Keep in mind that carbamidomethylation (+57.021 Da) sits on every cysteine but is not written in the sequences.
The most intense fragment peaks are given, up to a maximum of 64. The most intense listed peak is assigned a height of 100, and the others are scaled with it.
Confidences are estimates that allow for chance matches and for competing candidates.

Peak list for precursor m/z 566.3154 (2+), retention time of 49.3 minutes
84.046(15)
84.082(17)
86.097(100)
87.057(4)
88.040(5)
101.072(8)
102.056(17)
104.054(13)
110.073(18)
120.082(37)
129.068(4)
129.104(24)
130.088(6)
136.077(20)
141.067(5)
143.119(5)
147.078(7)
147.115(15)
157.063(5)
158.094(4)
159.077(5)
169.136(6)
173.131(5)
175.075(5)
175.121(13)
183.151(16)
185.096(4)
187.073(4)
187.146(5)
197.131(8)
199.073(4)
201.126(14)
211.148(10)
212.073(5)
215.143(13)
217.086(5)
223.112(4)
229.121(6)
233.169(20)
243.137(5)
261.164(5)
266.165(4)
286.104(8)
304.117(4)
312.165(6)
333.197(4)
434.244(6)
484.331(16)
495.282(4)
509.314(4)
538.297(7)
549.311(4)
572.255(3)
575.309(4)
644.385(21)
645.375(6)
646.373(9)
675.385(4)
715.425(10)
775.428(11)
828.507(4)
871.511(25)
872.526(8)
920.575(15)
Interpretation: SSELAPITWK (very high)
Molecular formula: C52H82N12O16
Monoisotopic mass: 1130.5972 Da
Precursor error: +16.8 ppm
Matched intensity: 40%
Backbone bonds with an ion: 7 of 9
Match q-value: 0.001
Precursor neutral mass: 1130.616 Da
Cleavage: one end was not made by the enzyme
Order taken from the database: P6-I7
Fragment ions: imm. E-H2O (84.046) | imm. K-NH3 (84.082) | imm. L/I (86.097) | imm. E (102.056) | y1-H2O (129.104) | y1-NH3 (130.088) | a2 (147.078) | y1 (147.115) | b2-H2O (157.063) | b2 (175.075) | b3-H2O (286.104) | b3 (304.117) | y2 (333.197) | y3 (434.244) | y5 (644.385) | y6 (715.425) | y7 (828.507)

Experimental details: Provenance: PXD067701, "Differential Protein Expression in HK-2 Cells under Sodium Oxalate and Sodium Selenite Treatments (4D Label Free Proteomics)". The sample was taken from Homo sapiens. Experimental condition: strain: HK-2; material: cells; treatment: sodium oxalate. The digesting enzyme was trypsin. MS instrument: Q Exactive | fragmentation: HCD.